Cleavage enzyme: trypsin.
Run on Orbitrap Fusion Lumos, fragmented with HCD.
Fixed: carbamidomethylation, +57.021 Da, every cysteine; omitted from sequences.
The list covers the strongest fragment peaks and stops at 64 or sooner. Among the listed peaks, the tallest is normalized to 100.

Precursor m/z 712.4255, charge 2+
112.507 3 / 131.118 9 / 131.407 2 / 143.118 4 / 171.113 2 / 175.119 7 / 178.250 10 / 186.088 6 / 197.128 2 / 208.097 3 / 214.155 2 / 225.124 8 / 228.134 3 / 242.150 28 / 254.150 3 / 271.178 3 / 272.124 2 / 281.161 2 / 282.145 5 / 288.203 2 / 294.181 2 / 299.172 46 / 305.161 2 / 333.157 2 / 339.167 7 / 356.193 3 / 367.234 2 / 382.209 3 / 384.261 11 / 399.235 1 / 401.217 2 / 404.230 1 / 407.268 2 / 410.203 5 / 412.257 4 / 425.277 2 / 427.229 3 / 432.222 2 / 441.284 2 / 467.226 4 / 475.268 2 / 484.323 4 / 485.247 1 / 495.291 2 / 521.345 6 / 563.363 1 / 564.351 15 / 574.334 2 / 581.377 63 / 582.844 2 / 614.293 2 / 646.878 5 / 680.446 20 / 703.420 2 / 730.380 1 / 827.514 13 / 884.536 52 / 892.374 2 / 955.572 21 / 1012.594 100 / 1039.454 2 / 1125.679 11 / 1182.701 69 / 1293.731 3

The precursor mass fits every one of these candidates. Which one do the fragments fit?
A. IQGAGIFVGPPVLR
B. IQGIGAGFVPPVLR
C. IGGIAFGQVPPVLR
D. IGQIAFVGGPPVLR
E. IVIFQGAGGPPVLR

IQGIGAGFVPPVLR, listed as B. The counts of b and y ions that match are 10 for A, 14 for B, 9 for C, 9 for D and 4 for E.

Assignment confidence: very high
Annotated peaks: 143.118 [internal GI-28], 171.113 [internal GI], 175.119 [y1], 186.088 [internal QG], 197.128 [internal VP], 214.155 [a2], 225.124 [b2-17], 228.134 [internal GIG], 242.150 [b2], 271.178 [a3], 281.161 [b3-18], 282.145 [b3-17], 288.203 [y2], 294.181 [internal VPP], 299.172 [b3], 333.157 [internal GAGF], 356.193 [internal QGIG], 384.261 [a4], 401.217 [internal GFVP], 407.268 [internal PPVL], 412.257 [b4], 484.323 [y4], 564.351 [y5-17], 581.377 [y5], 680.446 [y6], 703.420 [precursor-18^2+], 827.514 [y7], 884.536 [y8], 955.572 [y9], 1012.594 [y10], 1125.679 [y11], 1182.701 [y12], 1293.731 [y13-17]